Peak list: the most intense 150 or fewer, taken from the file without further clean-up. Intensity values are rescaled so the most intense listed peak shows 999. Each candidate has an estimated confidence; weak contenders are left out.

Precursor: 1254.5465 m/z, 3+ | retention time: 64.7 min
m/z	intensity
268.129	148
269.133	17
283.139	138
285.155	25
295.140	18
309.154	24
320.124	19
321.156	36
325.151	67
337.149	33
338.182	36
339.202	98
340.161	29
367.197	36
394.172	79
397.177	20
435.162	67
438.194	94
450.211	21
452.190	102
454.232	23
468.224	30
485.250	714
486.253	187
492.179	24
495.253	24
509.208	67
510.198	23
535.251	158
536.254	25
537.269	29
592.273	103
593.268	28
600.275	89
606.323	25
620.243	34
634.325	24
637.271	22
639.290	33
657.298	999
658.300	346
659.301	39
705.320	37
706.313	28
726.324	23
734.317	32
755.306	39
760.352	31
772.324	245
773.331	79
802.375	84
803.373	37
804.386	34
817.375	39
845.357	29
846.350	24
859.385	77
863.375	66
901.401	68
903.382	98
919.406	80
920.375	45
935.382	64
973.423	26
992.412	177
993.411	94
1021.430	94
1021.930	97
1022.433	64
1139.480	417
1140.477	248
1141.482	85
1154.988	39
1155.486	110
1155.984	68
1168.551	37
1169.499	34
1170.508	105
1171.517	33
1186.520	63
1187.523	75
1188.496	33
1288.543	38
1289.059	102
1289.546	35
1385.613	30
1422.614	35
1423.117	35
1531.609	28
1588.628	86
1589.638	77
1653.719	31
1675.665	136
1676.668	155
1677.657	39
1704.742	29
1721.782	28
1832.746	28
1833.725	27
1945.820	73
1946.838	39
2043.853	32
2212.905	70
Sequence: GPQGHQGP[Oxidation]AGP[Oxidation]P[Oxidation]GPP[Oxidation]GP[Oxidation]PGP[Oxidation]PGVSGGGYDFGYDGDFYR, less likely, 10% or GPQGHQGP[Oxidation]AGP[Oxidation]P[Oxidation]GP[Oxidation]PGPP[Oxidation]GP[Oxidation]PGVSGGGYDFGYDGDFYR, less likely, 10% or GPQGHQGP[Oxidation]AGP[Oxidation]P[Oxidation]GP[Oxidation]PGP[Oxidation]PGPP[Oxidation]GVSGGGYDFGYDGDFYR, less likely, 10%
Neutral mass: 3760.618 Da
Annotation, taking the likeliest candidate: y2 (338.182), y3 (485.250), y4 (600.275), y5 (657.298), y6 (772.324), y7 (935.382), y8 (992.412), y9 (1139.480), y13 (1531.609), y14 (1588.628), y15 (1675.665), y19²⁺ (1021.430), y22²⁺ (1154.988), y25²⁺ (1288.543), b3 (283.139), b4 (340.161), b13 (1186.520), b30²⁺ (1385.613), y2-NH3 (321.156), y3-NH3 (468.224), y5-H2O (639.290), y6-NH3 (755.306), b13-NH3 (1169.499), internal P[Oxidation]GP (268.129), internal DFG (320.124), internal GPP[Oxidation]G (325.151), internal P[Oxidation]PGV (367.197), internal P[Oxidation]GPP[Oxidation]G (438.194), internal P[Oxidation]PGVS (454.232), internal PP[Oxidation]GP[Oxidation]PG (535.251), internal P[Oxidation]GP 13C (269.133), y3 13C (486.253), internal PP[Oxidation]GP[Oxidation]PG 13C (536.254), y5 13C (658.300), y5 13C2 (659.301), y6 13C (773.331), y8 13C (993.411), y19²⁺ 13C (1021.930), y19²⁺ 13C2 (1022.433), y9 13C (1140.477), y9 13C2 (1141.482), b13 13C (1187.523), y14 13C (1589.638), y15 13C (1676.668)

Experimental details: Source organism: Homo sapiens. Conditions of this sample: material: skin, forearm (sun-exposed); extract: insoluble ECM fraction (CNBr digest). Enzyme used for proteolysis: trypsin. Instrument | LTQ Orbitrap Velos.